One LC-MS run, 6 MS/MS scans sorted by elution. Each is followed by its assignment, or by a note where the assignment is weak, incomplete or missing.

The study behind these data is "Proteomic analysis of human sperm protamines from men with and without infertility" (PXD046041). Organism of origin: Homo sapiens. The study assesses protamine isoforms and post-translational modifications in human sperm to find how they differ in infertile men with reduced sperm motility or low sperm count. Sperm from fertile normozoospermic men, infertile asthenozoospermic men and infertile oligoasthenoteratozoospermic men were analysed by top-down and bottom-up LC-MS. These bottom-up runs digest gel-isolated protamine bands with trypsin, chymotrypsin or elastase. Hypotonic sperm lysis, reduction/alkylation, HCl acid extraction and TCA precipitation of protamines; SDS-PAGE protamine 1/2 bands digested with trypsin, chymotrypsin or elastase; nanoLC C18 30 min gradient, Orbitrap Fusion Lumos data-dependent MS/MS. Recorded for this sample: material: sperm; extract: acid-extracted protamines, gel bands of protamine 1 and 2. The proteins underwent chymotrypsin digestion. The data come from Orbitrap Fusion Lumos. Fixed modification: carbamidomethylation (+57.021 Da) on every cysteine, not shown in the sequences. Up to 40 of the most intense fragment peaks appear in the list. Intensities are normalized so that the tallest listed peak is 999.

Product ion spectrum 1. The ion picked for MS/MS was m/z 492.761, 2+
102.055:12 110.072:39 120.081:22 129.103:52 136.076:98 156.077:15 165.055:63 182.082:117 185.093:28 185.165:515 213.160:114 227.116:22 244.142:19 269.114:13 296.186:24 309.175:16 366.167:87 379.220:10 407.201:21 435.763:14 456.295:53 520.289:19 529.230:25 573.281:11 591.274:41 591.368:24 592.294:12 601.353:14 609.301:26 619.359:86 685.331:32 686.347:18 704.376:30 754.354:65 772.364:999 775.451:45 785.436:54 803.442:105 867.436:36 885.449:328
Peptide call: VLSRYPSY
P(correct): 99%
PTMs: none
Protein's organism: Bos taurus
Order not shown by the fragments: none
Fragment annotation:
182.082  y_1
269.114  y_2
366.167  y_3
529.230  y_4
685.331  y_5
772.364  y_6
885.449  y_7
213.160  b_2
456.295  b_4
619.359  b_5
803.442  b_7
754.354  y_6-H2O
867.436  y_7-H2O
601.353  b_5-H2O
785.436  b_7-H2O
185.165  a_2
775.451  a_7
185.093  PS internal
244.142  SR internal
520.289  LSRY internal
136.076  Y immonium

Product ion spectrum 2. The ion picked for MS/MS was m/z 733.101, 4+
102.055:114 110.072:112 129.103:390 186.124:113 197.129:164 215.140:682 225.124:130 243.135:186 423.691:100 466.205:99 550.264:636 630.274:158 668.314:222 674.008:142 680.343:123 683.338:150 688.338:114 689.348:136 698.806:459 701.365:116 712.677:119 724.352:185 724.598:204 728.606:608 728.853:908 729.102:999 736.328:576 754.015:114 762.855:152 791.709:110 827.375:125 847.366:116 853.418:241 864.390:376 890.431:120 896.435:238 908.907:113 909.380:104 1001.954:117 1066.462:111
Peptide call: ELEGKIKEWYEKHGNSHQGEPRDY
P(correct): 99%
PTMs: none
Protein's organism: Homo sapiens
Order not shown by the fragments: E1-L2, G4-K5, G14-H17, G19-E20, P21-Y24
Fragment annotation:
550.264  y_4
736.328  y_6
864.390  y_7
630.274  y_11^2
698.806  y_12^2
466.205  y_12^3
762.855  y_13^2
827.375  y_14^2
908.907  y_15^2
1001.954  y_16^2
1066.462  y_17^2
754.015  y_18^3
791.709  y_19^3
853.418  y_21^3
896.435  y_22^3
243.135  b_2
689.348  b_17^3
847.366  y_7-NH3
423.691  y_7-H2O^2
225.124  b_2-H2O
102.055  a_1
215.140  a_2
728.606  precursor-H2O^4
728.853  precursor-NH3^4
186.124  GK internal
110.072  H immonium
729.102  precursor-NH3^4 13C

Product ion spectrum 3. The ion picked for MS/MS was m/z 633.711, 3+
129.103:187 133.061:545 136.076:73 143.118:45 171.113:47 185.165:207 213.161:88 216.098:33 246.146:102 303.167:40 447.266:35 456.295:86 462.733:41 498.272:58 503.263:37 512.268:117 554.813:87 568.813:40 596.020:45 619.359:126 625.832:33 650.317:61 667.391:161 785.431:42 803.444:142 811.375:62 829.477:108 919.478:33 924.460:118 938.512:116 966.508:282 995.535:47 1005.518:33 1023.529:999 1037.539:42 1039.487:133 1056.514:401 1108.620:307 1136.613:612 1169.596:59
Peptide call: IKGIVKDIIHDPGRGAPL
P(correct): 60%
Other possibilities: another sequence or form, 40%
Fragment annotation:
667.391  y_7
919.478  y_9
829.477  y_16^2
596.020  y_17^3

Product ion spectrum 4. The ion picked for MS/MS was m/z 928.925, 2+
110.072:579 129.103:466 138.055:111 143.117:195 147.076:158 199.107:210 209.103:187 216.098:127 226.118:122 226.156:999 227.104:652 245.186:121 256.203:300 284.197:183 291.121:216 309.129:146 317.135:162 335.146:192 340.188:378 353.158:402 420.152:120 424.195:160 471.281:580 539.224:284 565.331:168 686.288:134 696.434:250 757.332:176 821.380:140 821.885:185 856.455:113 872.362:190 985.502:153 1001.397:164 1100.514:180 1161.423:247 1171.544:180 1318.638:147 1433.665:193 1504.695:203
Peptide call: NTHADFADECPKPELL
P(correct): 99%
PTMs: only the fixed ones
Protein's organism: Homo sapiens
Order not shown by the fragments: N1-T2, P11-K12, P13-E14
Fragment annotation:
245.186  y_2
471.281  y_4
696.434  y_6
856.455  y_7
985.502  y_8
1100.514  y_9
1318.638  y_11
1433.665  y_12
1504.695  y_13
821.380  y_14^2
216.098  b_2
353.158  b_3
424.195  b_4
539.224  b_5
686.288  b_6
757.332  b_7
872.362  b_8
1001.397  b_9
1161.423  b_10
335.146  b_3-H2O
199.107  PE-CO internal
209.103  HA internal
226.156  PK internal
227.104  PE internal
340.188  PEL internal
565.331  PKPEL internal
110.072  H immonium
821.885  y_14^2 13C

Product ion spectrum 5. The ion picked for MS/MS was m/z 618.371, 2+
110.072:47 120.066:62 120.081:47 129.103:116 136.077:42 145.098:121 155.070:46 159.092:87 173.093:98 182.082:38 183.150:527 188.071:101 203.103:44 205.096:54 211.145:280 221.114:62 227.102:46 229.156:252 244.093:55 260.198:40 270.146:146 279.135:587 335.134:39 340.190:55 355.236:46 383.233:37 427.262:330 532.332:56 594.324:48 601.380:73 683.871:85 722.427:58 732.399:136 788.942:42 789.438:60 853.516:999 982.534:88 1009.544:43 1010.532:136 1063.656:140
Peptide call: TAPIPGATGPIKL
P(correct): 90%
PTMs: none
Protein's organism: Homo sapiens
Order not shown by the fragments: T1-A2, P5-I11, K12-L13
Fragment annotation:
260.198  y_2
853.516  y_9
427.262  y_9^2
1063.656  y_11
532.332  y_11^2
173.093  b_2
270.146  b_3
383.233  b_4
145.098  a_2
355.236  a_4

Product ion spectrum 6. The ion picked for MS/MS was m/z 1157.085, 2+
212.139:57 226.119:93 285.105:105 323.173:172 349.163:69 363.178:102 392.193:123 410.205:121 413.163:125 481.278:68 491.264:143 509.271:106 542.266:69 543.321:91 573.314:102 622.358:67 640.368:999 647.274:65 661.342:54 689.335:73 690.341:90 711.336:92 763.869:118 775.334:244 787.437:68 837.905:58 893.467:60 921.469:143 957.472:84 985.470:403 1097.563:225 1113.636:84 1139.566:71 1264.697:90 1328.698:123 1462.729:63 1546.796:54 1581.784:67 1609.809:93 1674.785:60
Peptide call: M[Oxidation]HQPHQPLPPTVM[Oxidation]FPPQSVL
P(correct): 90%
PTMs: oxidation on M1 and oxidation on M13
Protein's organism: Bos taurus
Order not shown by the fragments: M1-H2, P4-H5, P7-L8, P9-M13, P16-L20
Fragment annotation:
543.321  y_5
640.368  y_6
787.437  y_7
1328.698  y_12
285.105  b_2
413.163  b_3
647.274  b_5
775.334  b_6
985.470  b_8
763.869  b_13^2
622.358  y_6-H2O
1264.697  y_12-CH4SO
893.467  y_16-H2O^2
349.163  b_3-CH4SO
711.336  b_6-CH4SO
921.469  b_8-CH4SO
1462.729  b_13-CH4SO
1609.809  b_14-CH4SO
957.472  a_8
226.119  QP internal
323.173  PPQ internal
363.178  HQP internal
410.205  PPQS internal
509.271  PPQSV internal
542.266  PPTVM[Oxidation] internal
573.314  PHQPL internal
689.335  PPTVM[Oxidation]F internal